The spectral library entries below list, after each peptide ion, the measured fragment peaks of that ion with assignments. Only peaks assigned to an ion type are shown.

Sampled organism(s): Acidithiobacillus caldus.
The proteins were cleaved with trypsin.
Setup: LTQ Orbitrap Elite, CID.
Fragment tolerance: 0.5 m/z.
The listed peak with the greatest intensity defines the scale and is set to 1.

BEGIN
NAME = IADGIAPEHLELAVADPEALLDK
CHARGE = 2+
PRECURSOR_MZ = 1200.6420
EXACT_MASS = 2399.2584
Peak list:
375.36,0.035 (y3+)
559.42,0.118 (y5+)
767.49,0.052 (b8+)
785.52,0.988 (y7+)
786.49,0.368 (y7+ isotope)
900.54,0.155 (y8+)
904.52,0.103 (b9+)
905.52,0.030 (b9+ isotope)
930.85,0.215 (y17++)
966.37,0.289 (y18++)
971.59,0.301 (y9+)
972.57,0.129 (y9+ isotope)
989.74,0.038 (a10+)
1017.75,0.112 (b10+)
1018.65,0.059 (b10+ isotope)
1051.49,0.466 (y20++)
1070.66,0.224 (y10+)
1071.64,0.098 (y10+ isotope)
1108.97,0.126 (y21++)
1141.73,0.243 (y11+)
1142.72,0.140 (y11+ isotope)
1146.71,0.220 (b11+)
1147.72,0.098 (b11+ isotope)
1254.82,0.124 (y12+)
1255.91,0.061 (y12+ isotope)
1330.82,0.228 (b13+)
1331.92,0.121 (b13+ isotope)
1383.87,0.154 (y13+)
1384.87,0.093 (y13+ isotope)
1429.89,0.275 (b14+)
1430.85,0.167 (b14+ isotope)
1497.07,0.096 (y14+)
1497.94,0.082 (y14+ isotope)
1500.93,0.174 (b15+)
1502.08,0.111 (b15+ isotope)
1616.12,1.000 (b16+)
1616.93,0.820 (b16+ isotope)
1860.26,0.235 (y17+)
1861.25,0.251 (y17+ isotope)
1931.25,0.058 (y18+)
1932.23,0.076 (y18+ isotope)
END
Match confidence: 99%

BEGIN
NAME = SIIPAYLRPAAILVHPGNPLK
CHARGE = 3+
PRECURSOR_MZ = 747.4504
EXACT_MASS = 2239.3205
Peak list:
625.39,0.103 (y6+)
626.40,0.033 (y6+ isotope)
643.25,0.767 (y18+++)
680.95,0.375 (y19+++)
762.55,0.038 (y7+)
861.53,0.033 (y8+)
964.31,1.000 (y18++)
1020.88,0.159 (y19++)
1266.74,0.064 (b12+)
END
Match confidence: 99%

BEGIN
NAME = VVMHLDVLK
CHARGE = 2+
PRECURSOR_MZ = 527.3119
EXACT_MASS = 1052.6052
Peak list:
171.04,0.119 (a2+)
199.03,0.103 (b2+)
359.22,0.140 (y3+)
362.85,0.148 (y6++)
428.33,1.000 (y7++)
467.16,0.061 (b4+)
474.31,0.077 (y4+)
477.88,0.366 (y8++)
518.12,0.177 (precursor-H2O++)
580.36,0.057 (b5+)
587.36,0.180 (y5+)
588.53,0.047 (y5+ isotope)
695.33,0.184 (b6+)
696.30,0.030 (b6+ isotope)
724.40,0.286 (y6+)
725.45,0.106 (y6+ isotope)
794.41,0.076 (b7+)
795.38,0.024 (b7+ isotope)
855.40,0.527 (y7+)
856.45,0.198 (y7+ isotope)
907.46,0.126 (b8+)
908.52,0.064 (b8+ isotope)
END
Match confidence: 99%

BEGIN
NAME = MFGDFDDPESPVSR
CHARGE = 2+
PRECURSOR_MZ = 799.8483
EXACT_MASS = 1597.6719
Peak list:
251.03,0.041 (a2+)
279.14,0.036 (b2+)
451.15,0.074 (b4+)
458.27,0.238 (y4+)
545.29,0.150 (y5+)
570.26,0.036 (a5+)
598.18,0.085 (b5+)
656.39,0.102 (y6-H2O+)
660.81,0.049 (y12++)
674.33,0.028 (y6+)
695.20,0.033 (b6-H2O+)
713.22,0.120 (b6+)
714.24,0.030 (b6+ isotope)
734.30,0.126 (y13++)
771.38,1.000 (y7+)
772.36,0.201 (y7+ isotope)
790.76,0.199 (precursor-H2O++)
810.27,0.053 (b7-H2O+)
828.29,0.279 (b7+)
829.29,0.071 (b7+ isotope)
886.42,0.234 (y8+)
887.33,0.045 (y8+ isotope)
925.47,0.030 (b8+)
1001.40,0.220 (y9+)
1002.43,0.054 (y9+ isotope)
1054.38,0.078 (b9+)
1123.36,0.040 (b10-H2O+)
1130.57,0.043 (y10-H2O+)
1141.37,0.116 (b10+)
1148.47,0.135 (y10+)
1149.44,0.038 (y10+ isotope)
1320.54,0.130 (y12+)
1321.73,0.042 (y12+ isotope)
END
Match confidence: 99%

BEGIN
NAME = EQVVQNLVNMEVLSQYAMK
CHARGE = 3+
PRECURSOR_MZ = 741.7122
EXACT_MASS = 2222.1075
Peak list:
512.39,0.265 (y4+)
584.48,0.170 (b5+)
640.30,0.177 (y5+)
643.14,0.408 (b11++)
727.40,1.000 (y6+)
728.33,0.176 (y6+ isotope)
840.33,0.241 (y7+)
856.65,0.265 (b15++)
884.45,0.197 (y15++)
910.60,0.175 (b8+)
938.27,0.308 (b16++)
939.67,0.208 (y8+)
END
Match confidence: 99%